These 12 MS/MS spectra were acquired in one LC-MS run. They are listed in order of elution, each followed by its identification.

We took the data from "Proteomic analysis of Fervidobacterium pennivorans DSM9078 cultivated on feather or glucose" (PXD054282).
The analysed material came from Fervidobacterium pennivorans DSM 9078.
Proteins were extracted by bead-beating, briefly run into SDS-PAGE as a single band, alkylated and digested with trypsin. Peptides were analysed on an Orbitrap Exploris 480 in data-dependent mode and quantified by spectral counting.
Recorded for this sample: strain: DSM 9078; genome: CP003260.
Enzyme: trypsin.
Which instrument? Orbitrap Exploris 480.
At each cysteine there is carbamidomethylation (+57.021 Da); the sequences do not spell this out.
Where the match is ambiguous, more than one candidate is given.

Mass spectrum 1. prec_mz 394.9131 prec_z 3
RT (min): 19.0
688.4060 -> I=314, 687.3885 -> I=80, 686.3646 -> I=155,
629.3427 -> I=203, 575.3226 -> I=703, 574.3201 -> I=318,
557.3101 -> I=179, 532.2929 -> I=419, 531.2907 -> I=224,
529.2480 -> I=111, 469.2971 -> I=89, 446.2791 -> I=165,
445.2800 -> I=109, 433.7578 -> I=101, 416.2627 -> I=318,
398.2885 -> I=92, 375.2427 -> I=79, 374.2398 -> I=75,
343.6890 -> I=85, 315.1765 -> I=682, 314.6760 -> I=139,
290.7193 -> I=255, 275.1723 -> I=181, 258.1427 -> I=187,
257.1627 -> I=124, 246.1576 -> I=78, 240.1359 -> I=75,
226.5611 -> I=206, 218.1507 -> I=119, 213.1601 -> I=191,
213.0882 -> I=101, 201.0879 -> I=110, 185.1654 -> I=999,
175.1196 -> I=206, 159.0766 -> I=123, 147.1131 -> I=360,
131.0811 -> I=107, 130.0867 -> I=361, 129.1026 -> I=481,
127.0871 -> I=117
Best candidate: IRKPLEEVAK 0.90
Chemical formula: C53H95N15O15 | Calculated monoisotopic mass: 1181.7132 Da | Bond coverage: 4 of 9 | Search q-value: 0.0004 | Protein: Peroxiredoxin (Ferpe_0299, H9UA97) | Residues: 314-323 | Protein's organism: Fervidobacterium pennivorans | Neutral mass: 1181.717 Da | Stretches of unproven order: I1-K3, P4-E7
Ions assigned: [(127.0871, "b2-NH3²⁺"), (129.1026, "y1-H2O"), (130.0867, "y1-NH3"), (147.1131, "y1"), (218.1507, "y2"), (398.2885, "b3"), (433.7578, "b7²⁺")]

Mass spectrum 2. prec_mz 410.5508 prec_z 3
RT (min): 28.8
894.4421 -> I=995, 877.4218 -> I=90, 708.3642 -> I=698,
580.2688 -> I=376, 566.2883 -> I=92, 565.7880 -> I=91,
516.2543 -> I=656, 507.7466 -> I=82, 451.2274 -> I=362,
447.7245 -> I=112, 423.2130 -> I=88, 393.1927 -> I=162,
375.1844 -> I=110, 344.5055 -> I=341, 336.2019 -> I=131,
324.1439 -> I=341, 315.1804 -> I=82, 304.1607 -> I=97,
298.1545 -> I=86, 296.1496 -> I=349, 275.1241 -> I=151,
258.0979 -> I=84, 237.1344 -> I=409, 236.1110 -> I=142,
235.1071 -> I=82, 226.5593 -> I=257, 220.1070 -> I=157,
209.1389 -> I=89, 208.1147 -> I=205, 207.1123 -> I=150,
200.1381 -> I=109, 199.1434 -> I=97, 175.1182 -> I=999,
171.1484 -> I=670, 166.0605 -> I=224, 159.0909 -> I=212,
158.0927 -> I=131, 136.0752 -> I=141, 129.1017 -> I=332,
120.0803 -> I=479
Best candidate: VVHWKEFER 0.99
Chemical formula: C58H84N16O14 | Calculated monoisotopic mass: 1228.6353 Da | Bond coverage: 8 of 8 | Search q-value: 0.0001 | Protein: Diguanylate cyclase (GGDEF) domain-containing protein (Ferpe_1152, H9UCK9) | Residues: 305-313 | Protein's organism: Fervidobacterium pennivorans | Neutral mass: 1228.631 Da | Stretches of unproven order: none
Ions assigned: [(120.0803, "F immonium"), (158.0927, "y1-NH3"), (159.0909, "W immonium"), (171.1484, "a2"), (175.1182, "y1"), (199.1434, "b2"), (209.1389, "int VH-CO"), (237.1344, "int VH"), (296.1496, "int HW-CO"), (304.1607, "y2"), (315.1804, "int WK"), (324.1439, "int HW"), (336.2019, "b3"), (344.5055, "y7³⁺"), (423.2130, "int VHW"), (447.7245, "y6²⁺"), (451.2274, "y3"), (516.2543, "y7²⁺"), (565.7880, "y8²⁺"), (566.2883, "y8²⁺ 13C"), (580.2688, "y4"), (708.3642, "y5"), (877.4218, "y6-NH3"), (894.4421, "y6")]

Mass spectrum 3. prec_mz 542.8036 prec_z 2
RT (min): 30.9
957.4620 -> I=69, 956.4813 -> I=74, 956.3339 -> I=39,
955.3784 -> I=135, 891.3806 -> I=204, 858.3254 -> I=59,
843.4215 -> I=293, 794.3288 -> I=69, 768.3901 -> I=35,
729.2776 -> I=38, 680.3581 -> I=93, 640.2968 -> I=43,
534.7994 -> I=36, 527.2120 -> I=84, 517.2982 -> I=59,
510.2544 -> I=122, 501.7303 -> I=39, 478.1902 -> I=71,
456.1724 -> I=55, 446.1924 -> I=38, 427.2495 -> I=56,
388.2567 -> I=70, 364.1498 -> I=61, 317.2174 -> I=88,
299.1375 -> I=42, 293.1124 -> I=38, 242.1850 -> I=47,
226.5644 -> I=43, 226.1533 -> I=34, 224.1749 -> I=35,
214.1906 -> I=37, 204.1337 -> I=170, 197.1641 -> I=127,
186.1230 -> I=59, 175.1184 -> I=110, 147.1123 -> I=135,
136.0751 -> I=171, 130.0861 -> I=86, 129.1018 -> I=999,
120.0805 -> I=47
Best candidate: KIYYEALGK 0.99
Chemical formula: C52H81N11O14 | Calculated monoisotopic mass: 1083.5964 Da | Bond coverage: 7 of 8 | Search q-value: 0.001 | Protein: CRISPR-associated endonuclease Cas1 (cas1, H9UDM9) | Residues: 163-171 | Protein's organism: Fervidobacterium pennivorans | Neutral mass: 1083.593 Da | Stretches of unproven order: K1-I2
Ions assigned: [(129.1018, "y1-H2O"), (130.0861, "y1-NH3"), (136.0751, "Y immonium"), (147.1123, "y1"), (186.1230, "y2-H2O"), (204.1337, "y2"), (214.1906, "a2"), (224.1749, "b2-H2O"), (242.1850, "b2"), (317.2174, "y3"), (364.1498, "int YEA"), (388.2567, "y4"), (456.1724, "int YYE"), (517.2982, "y5"), (527.2120, "int YYEA"), (680.3581, "y6"), (768.3901, "b6"), (843.4215, "y7")]

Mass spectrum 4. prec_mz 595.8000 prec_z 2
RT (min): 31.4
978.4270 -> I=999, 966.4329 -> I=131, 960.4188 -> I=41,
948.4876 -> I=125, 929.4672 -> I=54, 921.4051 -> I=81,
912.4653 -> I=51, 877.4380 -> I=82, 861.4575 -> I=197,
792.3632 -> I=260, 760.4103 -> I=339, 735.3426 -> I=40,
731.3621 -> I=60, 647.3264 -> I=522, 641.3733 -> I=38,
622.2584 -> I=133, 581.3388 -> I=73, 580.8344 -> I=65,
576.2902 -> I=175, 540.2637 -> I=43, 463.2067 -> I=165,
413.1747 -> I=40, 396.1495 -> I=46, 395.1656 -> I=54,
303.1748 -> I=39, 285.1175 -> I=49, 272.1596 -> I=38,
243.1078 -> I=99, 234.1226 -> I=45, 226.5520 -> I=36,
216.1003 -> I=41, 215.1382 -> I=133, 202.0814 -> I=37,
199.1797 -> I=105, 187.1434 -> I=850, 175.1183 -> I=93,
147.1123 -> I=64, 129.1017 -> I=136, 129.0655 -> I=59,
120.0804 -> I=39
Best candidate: AGNSTIAICAGR 0.99
Chemical formula: C47H83N17O17S | Calculated monoisotopic mass: 1189.5874 Da | Bond coverage: 9 of 11 | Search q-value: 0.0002 | Protein: Phosphohydrolase (Ferpe_1640, H9UDV5) | Residues: 486-497 | Protein's organism: Fervidobacterium pennivorans | Neutral mass: 1189.585 Da | Stretches of unproven order: A1-G2, A10-G11
Ions assigned: [(129.0655, "b2"), (175.1183, "y1"), (243.1078, "b3"), (303.1748, "y3"), (413.1747, "b5-H2O"), (463.2067, "y4"), (576.2902, "y5"), (647.3264, "y6"), (760.4103, "y7"), (861.4575, "y8"), (948.4876, "y9")]

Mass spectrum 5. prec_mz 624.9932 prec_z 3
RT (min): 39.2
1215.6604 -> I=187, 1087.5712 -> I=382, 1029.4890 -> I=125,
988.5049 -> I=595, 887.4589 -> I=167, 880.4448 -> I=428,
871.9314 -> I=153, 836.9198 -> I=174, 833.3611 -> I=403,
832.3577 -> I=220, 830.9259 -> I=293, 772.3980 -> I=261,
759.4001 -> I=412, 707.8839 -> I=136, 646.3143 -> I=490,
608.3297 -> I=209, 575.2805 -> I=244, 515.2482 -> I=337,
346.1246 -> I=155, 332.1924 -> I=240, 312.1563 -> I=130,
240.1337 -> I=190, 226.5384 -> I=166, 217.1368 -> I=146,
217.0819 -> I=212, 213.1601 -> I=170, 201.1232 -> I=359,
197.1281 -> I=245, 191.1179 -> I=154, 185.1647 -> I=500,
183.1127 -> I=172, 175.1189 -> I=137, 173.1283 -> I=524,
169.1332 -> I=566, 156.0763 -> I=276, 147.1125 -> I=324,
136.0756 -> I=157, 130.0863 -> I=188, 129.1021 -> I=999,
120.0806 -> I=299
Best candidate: LSEEAQKVTQLANEGQK 0.99
Chemical formula: C78H133N23O30 | Calculated monoisotopic mass: 1871.9589 Da | Bond coverage: 13 of 16 | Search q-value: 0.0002 | Protein: Methyl-accepting chemotaxis protein (Ferpe_0218, H9UA26) | Residues: 428-444 | Protein's organism: Fervidobacterium pennivorans | Neutral mass: 1871.958 Da | Stretches of unproven order: A5-Q6, N13-E14, G15-Q16
Ions assigned: [(129.1021, "y1-H2O"), (130.0863, "y1-NH3"), (147.1125, "y1"), (173.1283, "a2"), (183.1127, "b2-H2O"), (201.1232, "b2"), (217.0819, "int SE"), (312.1563, "b3-H2O"), (332.1924, "y3"), (346.1246, "int SEE"), (575.2805, "y5"), (608.3297, "y11²⁺"), (646.3143, "y6"), (707.8839, "y13²⁺"), (759.4001, "y7"), (772.3980, "y14²⁺"), (836.9198, "y15²⁺"), (871.9314, "y16-NH3²⁺"), (880.4448, "y16²⁺"), (887.4589, "y8"), (988.5049, "y9"), (1087.5712, "y10"), (1215.6604, "y11")]

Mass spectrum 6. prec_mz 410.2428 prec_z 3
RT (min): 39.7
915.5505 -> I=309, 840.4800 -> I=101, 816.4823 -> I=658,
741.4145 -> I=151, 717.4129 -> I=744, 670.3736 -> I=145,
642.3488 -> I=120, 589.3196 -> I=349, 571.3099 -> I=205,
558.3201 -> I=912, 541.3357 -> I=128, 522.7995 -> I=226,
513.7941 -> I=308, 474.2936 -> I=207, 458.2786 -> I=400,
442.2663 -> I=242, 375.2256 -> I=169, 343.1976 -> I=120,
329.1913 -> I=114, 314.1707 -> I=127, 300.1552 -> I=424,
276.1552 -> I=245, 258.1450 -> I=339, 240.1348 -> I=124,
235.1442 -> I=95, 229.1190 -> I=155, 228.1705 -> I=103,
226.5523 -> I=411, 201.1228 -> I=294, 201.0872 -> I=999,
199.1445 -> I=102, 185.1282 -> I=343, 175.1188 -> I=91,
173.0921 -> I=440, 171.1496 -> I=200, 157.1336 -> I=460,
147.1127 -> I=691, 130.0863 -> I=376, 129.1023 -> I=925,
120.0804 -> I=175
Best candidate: IAEVVKDVVEK 0.99
Chemical formula: C55H97N13O18 | Calculated monoisotopic mass: 1227.7075 Da | Bond coverage: 10 of 10 | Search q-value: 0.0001 | Protein: Ketoreductase domain-containing protein (Ferpe_0221, H9UA29) | Residues: 60-70 | Protein's organism: Fervidobacterium pennivorans | Neutral mass: 1227.707 Da | Stretches of unproven order: none
Ions assigned: [(129.1023, "y1-H2O"), (130.0863, "y1-NH3"), (147.1127, "y1"), (157.1336, "a2"), (171.1496, "int VV-CO"), (173.0921, "int AE-CO"), (185.1282, "b2"), (199.1445, "int VV"), (201.0872, "int AE"), (201.1228, "int EV-CO"), (228.1705, "int VK"), (229.1190, "int EV"), (258.1450, "y2-H2O"), (276.1552, "y2"), (300.1552, "int AEV"), (314.1707, "b3"), (343.1976, "int VKD"), (375.2256, "y3"), (442.2663, "int VVKD"), (458.2786, "y8²⁺"), (474.2936, "y4"), (513.7941, "y9-H2O²⁺"), (522.7995, "y9²⁺"), (558.3201, "y10²⁺"), (571.3099, "y5-H2O"), (589.3196, "y5"), (717.4129, "y6"), (816.4823, "y7"), (915.5505, "y8")]

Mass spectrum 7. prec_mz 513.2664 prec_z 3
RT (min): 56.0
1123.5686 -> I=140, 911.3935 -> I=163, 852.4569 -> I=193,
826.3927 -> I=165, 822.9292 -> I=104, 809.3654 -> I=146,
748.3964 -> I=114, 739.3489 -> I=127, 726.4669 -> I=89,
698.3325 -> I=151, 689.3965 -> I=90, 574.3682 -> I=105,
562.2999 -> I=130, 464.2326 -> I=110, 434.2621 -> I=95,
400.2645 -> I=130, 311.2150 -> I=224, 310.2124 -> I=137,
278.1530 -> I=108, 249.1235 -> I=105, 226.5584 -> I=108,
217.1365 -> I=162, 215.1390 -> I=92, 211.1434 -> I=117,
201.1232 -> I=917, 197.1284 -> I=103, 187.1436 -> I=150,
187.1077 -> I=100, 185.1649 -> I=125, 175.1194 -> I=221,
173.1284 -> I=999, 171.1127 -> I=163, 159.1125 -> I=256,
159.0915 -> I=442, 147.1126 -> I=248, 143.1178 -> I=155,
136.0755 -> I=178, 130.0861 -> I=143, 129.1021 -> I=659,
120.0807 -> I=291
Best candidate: DISVGDVYDGKITR 0.90
Chemical formula: C66H108N18O24 | Calculated monoisotopic mass: 1536.7784 Da | Bond coverage: 5 of 13 | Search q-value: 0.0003 | Protein: Polyribonucleotide nucleotidyltransferase (pnp, H9U9Z9) | Residues: 624-637 | Protein's organism: Fervidobacterium pennivorans | Neutral mass: 1536.777 Da | Stretches of unproven order: D1-V4, G5-V7, G10-T13
Ions assigned: [(136.0755, "Y immonium"), (175.1194, "y1"), (201.1232, "a2"), (562.2999, "y10²⁺"), (574.3682, "y5"), (689.3965, "y6"), (852.4569, "y7"), (1123.5686, "y10")]

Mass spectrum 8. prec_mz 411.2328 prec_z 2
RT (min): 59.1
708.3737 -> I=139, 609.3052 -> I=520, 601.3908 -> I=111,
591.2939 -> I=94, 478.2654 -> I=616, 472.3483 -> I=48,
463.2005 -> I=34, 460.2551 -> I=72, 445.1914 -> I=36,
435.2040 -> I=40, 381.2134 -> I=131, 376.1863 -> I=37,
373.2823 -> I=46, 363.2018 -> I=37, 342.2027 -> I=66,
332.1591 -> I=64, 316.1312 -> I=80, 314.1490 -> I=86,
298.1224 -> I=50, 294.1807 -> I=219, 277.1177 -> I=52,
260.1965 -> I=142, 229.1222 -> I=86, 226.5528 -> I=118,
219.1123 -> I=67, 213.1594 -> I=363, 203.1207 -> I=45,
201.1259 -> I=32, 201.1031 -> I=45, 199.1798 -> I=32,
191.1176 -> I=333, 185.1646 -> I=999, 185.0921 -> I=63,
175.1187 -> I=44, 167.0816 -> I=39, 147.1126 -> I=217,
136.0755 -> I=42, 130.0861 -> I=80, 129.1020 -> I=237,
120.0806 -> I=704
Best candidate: LVMPSFK 0.99
Chemical formula: C39H64N8O9S | Calculated monoisotopic mass: 820.4517 Da | Bond coverage: 6 of 6 | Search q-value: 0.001 | Protein: Transcriptional regulator/sugar kinase (Ferpe_0326, H9UAC4) | Residues: 276-282 | Protein's organism: Fervidobacterium pennivorans | Neutral mass: 820.451 Da | Stretches of unproven order: none
Ions assigned: [(120.0806, "F immonium"), (129.1020, "y1-H2O"), (130.0861, "y1-NH3"), (147.1126, "y1"), (167.0816, "int PS-H2O"), (185.0921, "int PS"), (185.1646, "a2"), (213.1594, "b2"), (294.1807, "y2"), (298.1224, "int MPS-H2O"), (314.1490, "int PSF-H2O"), (316.1312, "int MPS"), (332.1591, "int PSF"), (363.2018, "y3-H2O"), (381.2134, "y3"), (460.2551, "y4-H2O"), (463.2005, "int MPSF"), (478.2654, "y4"), (591.2939, "y5-H2O"), (609.3052, "y5"), (708.3737, "y6")]

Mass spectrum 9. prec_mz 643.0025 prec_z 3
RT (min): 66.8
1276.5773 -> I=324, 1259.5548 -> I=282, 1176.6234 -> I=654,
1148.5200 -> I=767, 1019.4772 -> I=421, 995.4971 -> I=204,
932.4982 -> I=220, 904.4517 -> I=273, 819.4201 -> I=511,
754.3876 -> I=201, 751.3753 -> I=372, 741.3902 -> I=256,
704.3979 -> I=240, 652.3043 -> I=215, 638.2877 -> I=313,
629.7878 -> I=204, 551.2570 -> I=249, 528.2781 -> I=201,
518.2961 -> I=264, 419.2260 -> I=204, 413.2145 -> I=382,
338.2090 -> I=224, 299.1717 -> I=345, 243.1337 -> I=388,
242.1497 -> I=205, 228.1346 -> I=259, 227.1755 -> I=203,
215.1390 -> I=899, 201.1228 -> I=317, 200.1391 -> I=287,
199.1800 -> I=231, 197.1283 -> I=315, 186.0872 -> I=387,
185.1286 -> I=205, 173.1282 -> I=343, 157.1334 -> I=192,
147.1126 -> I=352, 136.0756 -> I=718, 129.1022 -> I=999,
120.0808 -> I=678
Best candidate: LSGEQHVPFIDSVVNGTK 0.99
Chemical formula: C85H135N23O28 | Calculated monoisotopic mass: 1925.9847 Da | Bond coverage: 9 of 17 | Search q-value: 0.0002 | Protein: Family 4 glycosyl hydrolase, alpha-galactosidase/6-phospho-beta-glucosidase (Ferpe_1714, H9UE27) | Residues: 347-364 | Protein's organism: Fervidobacterium pennivorans | Neutral mass: 1925.986 Da | Stretches of unproven order: L1-S2, G3-H6, P8-F9, S12-V13, N15-T17
Ions assigned: [(120.0808, "F immonium"), (129.1022, "y1-H2O"), (147.1126, "y1"), (173.1282, "a2"), (201.1228, "b2"), (419.2260, "y4"), (518.2961, "y5"), (652.3043, "b6"), (704.3979, "y7"), (751.3753, "b7"), (819.4201, "y8"), (932.4982, "y9"), (995.4971, "b9"), (1176.6234, "y11")]
Likely also present: ELIANLQEDYNTLHEK (3+), giving b2 243.1337, y3 413.2145, y6 741.3902, y7 904.4517, y8 1019.4772, y9 1148.5200, y10 1276.5773

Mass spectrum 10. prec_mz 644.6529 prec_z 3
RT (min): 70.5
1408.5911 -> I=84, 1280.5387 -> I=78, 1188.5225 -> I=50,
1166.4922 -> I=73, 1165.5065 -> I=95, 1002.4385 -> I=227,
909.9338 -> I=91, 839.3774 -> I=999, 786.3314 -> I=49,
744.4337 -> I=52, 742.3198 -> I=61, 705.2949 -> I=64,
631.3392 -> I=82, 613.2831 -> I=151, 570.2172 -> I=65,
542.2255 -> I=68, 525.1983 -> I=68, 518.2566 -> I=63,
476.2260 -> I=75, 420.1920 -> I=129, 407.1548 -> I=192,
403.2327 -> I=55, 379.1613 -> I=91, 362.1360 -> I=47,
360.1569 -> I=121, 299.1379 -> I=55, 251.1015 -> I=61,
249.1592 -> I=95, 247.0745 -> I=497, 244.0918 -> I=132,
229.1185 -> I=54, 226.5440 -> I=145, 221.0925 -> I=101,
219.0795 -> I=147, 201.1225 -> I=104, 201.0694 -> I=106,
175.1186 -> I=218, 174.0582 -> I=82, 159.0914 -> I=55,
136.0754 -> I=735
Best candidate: IGWTRDENSELLDLDR 0.90
Chemical formula: C82H130N24O30 | Calculated monoisotopic mass: 1930.9385 Da | Bond coverage: 6 of 15 | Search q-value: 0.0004 | Protein: NADPH-dependent glutamate synthase beta chain-like oxidoreductase (Ferpe_2010, H9UEW4) | Residues: 147-162 | Protein's organism: Fervidobacterium pennivorans | Neutral mass: 1930.937 Da | Stretches of unproven order: G2-E10, L14-D15
Ions assigned: [(159.0914, "W immonium"), (175.1186, "y1"), (403.2327, "y3"), (518.2566, "y4"), (631.3392, "y5"), (744.4337, "y6"), (909.9338, "y15²⁺"), (1188.5225, "b10")]
Likely also present: MDIYGADYYPEHWDR (3+), giving b2 247.0745, b3 360.1569, y3 476.2260, y4 613.2831, y6 839.3774, y7 1002.4385, y8 1165.5065, y9 1280.5387, y11 1408.5911

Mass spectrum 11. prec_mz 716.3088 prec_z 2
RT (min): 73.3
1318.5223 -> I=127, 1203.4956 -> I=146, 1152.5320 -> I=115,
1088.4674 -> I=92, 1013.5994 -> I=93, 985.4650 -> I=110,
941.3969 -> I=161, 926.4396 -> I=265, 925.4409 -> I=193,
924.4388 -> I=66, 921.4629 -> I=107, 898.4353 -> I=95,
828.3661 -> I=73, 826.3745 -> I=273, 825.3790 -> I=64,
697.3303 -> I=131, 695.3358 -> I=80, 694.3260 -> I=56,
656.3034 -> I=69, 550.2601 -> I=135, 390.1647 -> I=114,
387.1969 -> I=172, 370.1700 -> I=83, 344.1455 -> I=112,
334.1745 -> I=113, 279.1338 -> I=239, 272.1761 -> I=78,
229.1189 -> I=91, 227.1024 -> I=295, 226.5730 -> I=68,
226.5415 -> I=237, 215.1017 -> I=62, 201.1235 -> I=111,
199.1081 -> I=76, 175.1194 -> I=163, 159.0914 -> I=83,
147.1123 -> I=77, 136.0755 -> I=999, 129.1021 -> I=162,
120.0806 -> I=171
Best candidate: IDDFDEFYPDR 0.99
Chemical formula: C65H86N14O23 | Calculated monoisotopic mass: 1430.5990 Da | Bond coverage: 9 of 10 | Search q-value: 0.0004 | Protein: Signal recognition particle protein (ffh, H9UBY9) | Residues: 275-285 | Protein's organism: Fervidobacterium pennivorans | Neutral mass: 1430.603 Da | Stretches of unproven order: P9-D10
Ions assigned: [(120.0806, "F immonium"), (136.0755, "Y immonium"), (175.1194, "y1"), (201.1235, "a2"), (229.1189, "b2"), (344.1455, "b3"), (370.1700, "y3-NH3"), (387.1969, "y3"), (550.2601, "y4"), (697.3303, "y5"), (826.3745, "y6"), (941.3969, "y7"), (1088.4674, "y8"), (1203.4956, "y9"), (1318.5223, "y10")]
Likely also present: LGYLSEIAQM(ox)YK (2+), giving y1 147.1123, b3 334.1745, y5 656.3034, y7 898.4353, y8 985.4650

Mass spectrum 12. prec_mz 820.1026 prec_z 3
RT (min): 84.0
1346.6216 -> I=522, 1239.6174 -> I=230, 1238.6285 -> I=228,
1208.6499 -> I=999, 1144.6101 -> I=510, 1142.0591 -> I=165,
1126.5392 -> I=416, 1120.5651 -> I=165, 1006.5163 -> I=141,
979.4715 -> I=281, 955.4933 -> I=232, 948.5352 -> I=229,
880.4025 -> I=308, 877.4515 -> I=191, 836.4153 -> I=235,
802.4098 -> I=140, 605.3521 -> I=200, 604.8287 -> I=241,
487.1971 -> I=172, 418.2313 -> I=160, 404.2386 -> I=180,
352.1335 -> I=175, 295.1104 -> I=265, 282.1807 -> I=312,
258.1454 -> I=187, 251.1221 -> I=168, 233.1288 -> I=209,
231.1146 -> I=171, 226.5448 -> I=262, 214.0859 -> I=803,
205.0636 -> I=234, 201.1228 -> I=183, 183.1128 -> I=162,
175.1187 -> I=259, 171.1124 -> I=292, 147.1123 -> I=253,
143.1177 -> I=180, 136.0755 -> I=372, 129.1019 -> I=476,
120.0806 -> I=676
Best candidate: IGSYNLTAIGM(ox)IPYTEITSAAKK 0.90
Chemical formula: C110H180N26O35S | Calculated monoisotopic mass: 2457.2825 Da | Bond coverage: 5 of 22 | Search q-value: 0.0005 | Protein: Methyl-accepting chemotaxis protein (Ferpe_0367, H9UAG4) | Residues: 256-278 | Protein's organism: Fervidobacterium pennivorans | Neutral mass: 2457.286 Da | Stretches of unproven order: I1-G2, Y4-I12, P13-Y14, T15-K22
Ions assigned: [(129.1019, "y1-H2O"), (136.0755, "Y immonium"), (143.1177, "a2"), (147.1123, "y1"), (171.1124, "b2"), (258.1454, "b3"), (604.8287, "y11²⁺"), (802.4098, "b8-H2O"), (948.5352, "y9"), (1208.6499, "y11")]
Likely also present: VASFDNGIDALENFK (2+), giving y7 836.4153, y9 1006.5163, y10 1120.5651, b13 1346.6216